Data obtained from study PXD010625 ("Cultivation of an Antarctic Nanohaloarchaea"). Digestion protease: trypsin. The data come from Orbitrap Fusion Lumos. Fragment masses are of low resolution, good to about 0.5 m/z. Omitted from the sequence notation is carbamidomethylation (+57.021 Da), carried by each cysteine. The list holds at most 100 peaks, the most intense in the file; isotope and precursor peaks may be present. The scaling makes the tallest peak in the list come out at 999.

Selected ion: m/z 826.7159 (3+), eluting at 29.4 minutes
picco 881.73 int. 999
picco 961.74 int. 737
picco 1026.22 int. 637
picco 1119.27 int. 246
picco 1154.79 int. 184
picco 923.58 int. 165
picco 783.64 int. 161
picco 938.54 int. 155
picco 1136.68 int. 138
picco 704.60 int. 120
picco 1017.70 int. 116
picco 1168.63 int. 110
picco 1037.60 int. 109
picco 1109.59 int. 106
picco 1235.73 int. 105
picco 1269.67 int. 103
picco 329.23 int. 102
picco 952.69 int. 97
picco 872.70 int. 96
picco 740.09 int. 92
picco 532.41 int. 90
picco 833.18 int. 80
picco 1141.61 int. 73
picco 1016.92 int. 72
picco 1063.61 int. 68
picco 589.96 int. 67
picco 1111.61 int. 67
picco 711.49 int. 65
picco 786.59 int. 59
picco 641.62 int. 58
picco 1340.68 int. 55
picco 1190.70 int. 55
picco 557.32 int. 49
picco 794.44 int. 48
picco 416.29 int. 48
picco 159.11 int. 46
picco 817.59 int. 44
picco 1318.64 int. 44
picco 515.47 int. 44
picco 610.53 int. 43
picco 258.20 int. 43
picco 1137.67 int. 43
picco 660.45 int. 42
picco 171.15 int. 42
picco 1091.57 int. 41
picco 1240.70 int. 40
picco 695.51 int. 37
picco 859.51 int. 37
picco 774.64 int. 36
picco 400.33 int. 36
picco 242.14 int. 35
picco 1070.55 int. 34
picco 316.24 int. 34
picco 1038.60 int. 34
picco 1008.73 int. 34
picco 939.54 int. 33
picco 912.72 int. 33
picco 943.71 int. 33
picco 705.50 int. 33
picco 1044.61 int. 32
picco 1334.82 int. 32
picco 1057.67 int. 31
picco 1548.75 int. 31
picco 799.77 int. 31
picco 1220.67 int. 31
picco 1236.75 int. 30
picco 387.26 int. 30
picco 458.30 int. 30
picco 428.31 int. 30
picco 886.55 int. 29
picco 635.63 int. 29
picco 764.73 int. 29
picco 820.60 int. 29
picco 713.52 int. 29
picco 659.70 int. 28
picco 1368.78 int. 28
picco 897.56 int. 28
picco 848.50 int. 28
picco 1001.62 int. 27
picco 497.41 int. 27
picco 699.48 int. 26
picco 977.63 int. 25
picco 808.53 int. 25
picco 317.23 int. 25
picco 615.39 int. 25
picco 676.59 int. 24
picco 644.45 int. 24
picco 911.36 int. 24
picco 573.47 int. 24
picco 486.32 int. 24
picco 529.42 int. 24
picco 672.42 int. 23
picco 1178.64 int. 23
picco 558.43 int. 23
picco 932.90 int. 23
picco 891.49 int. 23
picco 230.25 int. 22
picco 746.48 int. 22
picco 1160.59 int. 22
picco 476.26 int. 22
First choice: VAAWECPVSAGGDDSRDSAASTLR
Assignment confidence: very strong
Could also be: none found
PTMs: only the fixed ones
Elemental formula: C101H160N32O39S
Theoretical neutral mass: 2477.1241 Da
Mass error: +0.7 ppm
Explained peaks:
y18^2: 881.73
y19^2: 961.74
y20^2: 1026.22
y21^2: 1119.27
y22^2: 1154.79
y16^2: 783.64
y14^2: 704.60
y19-H2O^2: 952.69
y18-H2O^2: 872.70
y15^2: 740.09
y10^2: 532.41
y17^2: 833.18
y10: 1063.61
b5: 557.32
Imm-W: 159.11
b2: 171.15
b3: 242.14
y4-H2O: 458.30
b4: 428.31
y11: 1178.64
b5 isotope: 558.43
y11-H2O: 1160.59
y4: 476.26